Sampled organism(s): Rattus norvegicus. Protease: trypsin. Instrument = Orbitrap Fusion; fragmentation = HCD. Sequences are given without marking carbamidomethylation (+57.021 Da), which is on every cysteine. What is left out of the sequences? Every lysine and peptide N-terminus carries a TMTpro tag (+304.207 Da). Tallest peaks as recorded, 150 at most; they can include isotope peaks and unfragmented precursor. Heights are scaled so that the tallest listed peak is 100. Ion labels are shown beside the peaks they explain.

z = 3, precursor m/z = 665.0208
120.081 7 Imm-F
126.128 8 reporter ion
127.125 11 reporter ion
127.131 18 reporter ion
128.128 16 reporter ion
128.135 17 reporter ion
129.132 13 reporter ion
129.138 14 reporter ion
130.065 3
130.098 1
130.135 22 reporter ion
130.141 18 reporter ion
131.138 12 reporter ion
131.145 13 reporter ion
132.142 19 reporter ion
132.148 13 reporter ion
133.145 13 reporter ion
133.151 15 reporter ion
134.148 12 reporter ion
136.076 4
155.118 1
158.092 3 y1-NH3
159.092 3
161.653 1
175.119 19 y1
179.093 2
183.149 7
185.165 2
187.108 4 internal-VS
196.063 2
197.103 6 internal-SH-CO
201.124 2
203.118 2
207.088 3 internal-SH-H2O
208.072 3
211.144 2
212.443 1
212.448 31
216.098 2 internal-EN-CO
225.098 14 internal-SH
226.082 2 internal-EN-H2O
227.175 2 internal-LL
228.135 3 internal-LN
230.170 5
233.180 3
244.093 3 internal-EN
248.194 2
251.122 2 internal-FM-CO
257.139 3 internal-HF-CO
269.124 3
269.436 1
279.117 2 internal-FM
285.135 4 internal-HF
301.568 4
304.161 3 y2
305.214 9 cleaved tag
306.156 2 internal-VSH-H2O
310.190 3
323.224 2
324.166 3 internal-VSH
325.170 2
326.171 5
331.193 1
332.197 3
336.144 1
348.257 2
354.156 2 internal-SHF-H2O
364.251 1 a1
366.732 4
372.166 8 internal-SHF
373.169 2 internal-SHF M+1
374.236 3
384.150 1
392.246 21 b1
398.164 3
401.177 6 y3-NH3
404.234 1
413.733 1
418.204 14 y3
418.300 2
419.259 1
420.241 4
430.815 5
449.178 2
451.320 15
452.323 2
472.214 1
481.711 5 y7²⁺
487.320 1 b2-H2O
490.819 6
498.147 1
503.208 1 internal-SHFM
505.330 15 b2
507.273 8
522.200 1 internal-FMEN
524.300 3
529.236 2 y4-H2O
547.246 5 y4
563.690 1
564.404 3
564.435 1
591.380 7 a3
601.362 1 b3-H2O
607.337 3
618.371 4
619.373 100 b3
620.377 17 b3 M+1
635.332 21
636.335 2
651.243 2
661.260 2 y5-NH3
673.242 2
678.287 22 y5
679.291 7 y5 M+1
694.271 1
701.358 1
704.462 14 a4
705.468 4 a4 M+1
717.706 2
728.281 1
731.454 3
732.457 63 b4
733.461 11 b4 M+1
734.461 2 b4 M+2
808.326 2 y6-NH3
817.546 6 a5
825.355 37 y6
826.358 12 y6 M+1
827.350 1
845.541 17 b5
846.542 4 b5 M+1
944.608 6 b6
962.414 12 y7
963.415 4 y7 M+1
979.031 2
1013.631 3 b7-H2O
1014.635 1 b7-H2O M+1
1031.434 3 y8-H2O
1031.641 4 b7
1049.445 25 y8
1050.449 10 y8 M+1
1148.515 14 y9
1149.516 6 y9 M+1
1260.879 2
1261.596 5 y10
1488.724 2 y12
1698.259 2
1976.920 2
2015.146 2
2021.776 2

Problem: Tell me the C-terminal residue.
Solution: R, arginine.

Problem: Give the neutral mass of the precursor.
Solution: Taking the proton mass 1.00728 off the m/z and then multiplying by 3 gives 1992.041 Da.

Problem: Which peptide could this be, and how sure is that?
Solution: SLNLLVSHFMENER
Confidence in the match: 0.99